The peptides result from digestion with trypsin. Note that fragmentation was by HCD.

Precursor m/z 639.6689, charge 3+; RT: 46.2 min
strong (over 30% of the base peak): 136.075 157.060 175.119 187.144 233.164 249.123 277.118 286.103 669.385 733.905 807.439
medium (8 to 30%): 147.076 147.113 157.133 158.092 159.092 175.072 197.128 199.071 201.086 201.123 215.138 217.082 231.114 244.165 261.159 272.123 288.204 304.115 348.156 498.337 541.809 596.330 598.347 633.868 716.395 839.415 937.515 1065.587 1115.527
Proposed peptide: SSEFEAAIQNGERPLLR (prob. 99%)
Monoisotopic mass: 1915.9752 Da; Backbone bonds with an ion: 10 of 16; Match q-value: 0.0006; Observed mass: 1915.985 Da; Residues the ladder does not order: Q9-R13, P14-L15
Fragment matches: 147.076 -> a2, 157.060 -> b2-H2O, 158.092 -> y1-NH3, 175.072 -> b2, 175.119 -> y1, 199.071 -> internal-SE-H2O, 201.086 -> internal-EA, 217.082 -> internal-SE, 249.123 -> internal-EF-CO, 272.123 -> internal-EAA, 277.118 -> internal-EF, 286.103 -> b3-H2O, 288.204 -> y2, 304.115 -> b3, 348.156 -> internal-FEA, 498.337 -> y4, 541.809 -> y9++, 598.347 -> y10++, 633.868 -> y11++, 669.385 -> y12++, 733.905 -> y13++, 807.439 -> y14++, 937.515 -> y8-NH3, 1065.587 -> y9-NH3